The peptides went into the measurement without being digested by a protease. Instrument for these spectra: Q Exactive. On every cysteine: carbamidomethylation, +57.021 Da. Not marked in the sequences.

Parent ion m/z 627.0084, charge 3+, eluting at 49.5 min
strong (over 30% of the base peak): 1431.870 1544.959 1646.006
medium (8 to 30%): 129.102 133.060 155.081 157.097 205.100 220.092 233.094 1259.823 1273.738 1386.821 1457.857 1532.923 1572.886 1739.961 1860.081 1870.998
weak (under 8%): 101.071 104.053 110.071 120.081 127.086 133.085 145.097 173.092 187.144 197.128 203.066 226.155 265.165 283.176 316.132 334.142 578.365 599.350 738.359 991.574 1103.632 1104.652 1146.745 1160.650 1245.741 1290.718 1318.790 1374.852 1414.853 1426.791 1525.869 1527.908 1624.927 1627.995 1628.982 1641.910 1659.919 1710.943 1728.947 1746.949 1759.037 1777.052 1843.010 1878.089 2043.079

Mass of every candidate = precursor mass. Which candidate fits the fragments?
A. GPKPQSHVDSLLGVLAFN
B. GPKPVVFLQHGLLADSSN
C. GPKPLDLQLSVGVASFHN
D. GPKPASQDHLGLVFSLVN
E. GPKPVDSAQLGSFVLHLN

The answer is B, GPKPVVFLQHGLLADSSN. Series b and y, matched ions: 4 for A, 13 for B, 4 for C, 4 for D and 4 for E.

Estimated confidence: confident, 99%
Fragment matches: 101.07 is imm Q; 110.07 is imm H; 120.08 is imm F; 127.09 is a2; 133.06 is y1; 133.09 is b3-H2O 2+; 155.08 is b2; 203.07 is y2-NH3; 220.09 is y2; 265.17 is b3-H2O; 283.18 is b3; 578.37 is b6; 1103.63 is b10; 1160.65 is b11; 1245.74 is a12; 1273.74 is b12; 1386.82 is b13; 1457.86 is b14; 1572.89 is b15; 1641.91 is b16-H2O; 1659.92 is b16; 1728.95 is b17-H2O; 1746.95 is b17